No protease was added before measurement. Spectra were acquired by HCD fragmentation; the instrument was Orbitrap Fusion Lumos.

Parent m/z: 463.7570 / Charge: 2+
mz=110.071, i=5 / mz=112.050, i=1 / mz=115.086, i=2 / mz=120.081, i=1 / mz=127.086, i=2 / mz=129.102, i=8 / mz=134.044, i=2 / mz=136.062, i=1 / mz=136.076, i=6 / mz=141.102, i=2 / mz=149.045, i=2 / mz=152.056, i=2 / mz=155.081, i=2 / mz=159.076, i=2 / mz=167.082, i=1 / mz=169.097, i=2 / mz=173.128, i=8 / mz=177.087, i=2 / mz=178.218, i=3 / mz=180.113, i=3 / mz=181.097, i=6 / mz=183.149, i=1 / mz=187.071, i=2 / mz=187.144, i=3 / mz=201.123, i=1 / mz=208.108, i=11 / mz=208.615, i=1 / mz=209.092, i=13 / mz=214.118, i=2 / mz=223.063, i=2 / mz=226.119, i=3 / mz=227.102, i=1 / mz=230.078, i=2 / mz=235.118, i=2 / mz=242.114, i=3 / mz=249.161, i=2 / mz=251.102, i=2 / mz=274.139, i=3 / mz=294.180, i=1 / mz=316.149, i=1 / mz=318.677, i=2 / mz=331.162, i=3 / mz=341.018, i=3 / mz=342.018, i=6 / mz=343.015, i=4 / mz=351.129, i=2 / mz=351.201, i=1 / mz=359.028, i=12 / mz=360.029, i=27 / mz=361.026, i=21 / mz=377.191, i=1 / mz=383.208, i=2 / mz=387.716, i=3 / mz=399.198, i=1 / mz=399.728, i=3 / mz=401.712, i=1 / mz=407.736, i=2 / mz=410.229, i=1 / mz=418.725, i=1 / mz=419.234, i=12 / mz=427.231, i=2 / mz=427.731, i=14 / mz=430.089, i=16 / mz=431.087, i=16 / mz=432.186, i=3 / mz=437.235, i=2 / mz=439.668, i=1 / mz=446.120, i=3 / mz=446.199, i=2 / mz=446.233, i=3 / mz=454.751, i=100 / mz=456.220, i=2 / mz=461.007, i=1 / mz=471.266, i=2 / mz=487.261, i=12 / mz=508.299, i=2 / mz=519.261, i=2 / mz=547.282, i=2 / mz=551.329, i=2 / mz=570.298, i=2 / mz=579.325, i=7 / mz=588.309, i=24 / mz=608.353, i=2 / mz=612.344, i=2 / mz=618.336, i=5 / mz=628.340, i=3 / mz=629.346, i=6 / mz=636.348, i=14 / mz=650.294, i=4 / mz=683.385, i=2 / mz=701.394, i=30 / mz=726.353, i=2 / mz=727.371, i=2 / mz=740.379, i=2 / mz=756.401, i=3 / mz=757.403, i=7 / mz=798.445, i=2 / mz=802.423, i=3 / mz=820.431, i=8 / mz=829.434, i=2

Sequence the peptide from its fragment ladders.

Precursor: m/z 463.7570; charge: 2+; neutral mass: 925.499 Da.

Start at 19.018 (water plus a proton) and follow the y series from the C-terminus:
y2 177.087: +158.069 = possibly A + S, or G + T (order not shown)
y3 274.139: +97.052 = P
y4 331.162: +57.023 = G
y5 487.261: +156.099 = R
y6 588.309: +101.048 = T
y7 701.394: +113.085 = L/I
y8 798.445: +97.051 = P
Interval from the last y ion to the full peptide (MH+): 128.06 = Q

These singly charged ions give only part of the sequence: QPLTRGP(158.069 Da). Each L may be isoleucine.

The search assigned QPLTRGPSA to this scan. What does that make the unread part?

SA weighs 158.069, for the gap of 158.069.
Calculated mass 925.498 Da; observed 925.499 Da.

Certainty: firm, 99%
Fragment matches: precursor-H2O++ at 454.751, y7 at 701.394, y6 at 588.309, b6-NH3 at 636.348, b2-NH3 at 209.092, y5 at 487.261, b8++ at 419.234, b2-H2O at 208.108, b8-NH3 at 820.431, b5-NH3 at 579.325, y3 at 274.139, y8++ at 399.728, b2 at 226.119, int. GPS at 242.114, y4 at 331.162, y8 at 798.445, y2-H2O at 159.076, b6-NH3++ at 318.677, y7-H2O at 683.385, int. GP at 155.081, y6-H2O at 570.298, int. GP-CO at 127.086, y2 at 177.087, b8-H2O++ at 410.229, y7++ at 351.201